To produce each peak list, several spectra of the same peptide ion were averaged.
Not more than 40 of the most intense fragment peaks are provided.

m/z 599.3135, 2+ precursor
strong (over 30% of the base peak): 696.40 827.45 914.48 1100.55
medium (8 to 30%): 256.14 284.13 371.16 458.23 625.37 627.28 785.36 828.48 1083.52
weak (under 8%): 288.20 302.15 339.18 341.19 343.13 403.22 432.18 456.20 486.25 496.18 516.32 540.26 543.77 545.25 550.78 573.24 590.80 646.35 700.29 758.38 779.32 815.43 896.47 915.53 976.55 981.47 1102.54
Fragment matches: {"288.20": "y2 +LR", "625.37": "y5 +SHI", "696.40": "y6 +A", "827.45": "y7 +M", "914.48": "y8 +S", "1100.55": "y9 +W", "550.78": "y9^2", "284.13": "b2 +PW", "371.16": "b3 +S", "573.24": "b5 +MA", "896.47": "y8-H2O", "1083.52": "y9-NH3", "779.32": "b7-H2O", "256.14": "a2", "545.25": "a5", "590.80": "precursor-NH3^2"}
Peptide call: PWSMASHILR
Reliability: almost certain, 99%
PTMs: none
Molecular formula: C54H84N16O13S
Bond coverage: 6 of 9
Source protein: Cytochrome P450 71C3 (CYP71C3, P93703)

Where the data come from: Material from Zea mays was analysed. Fragmentation = CID.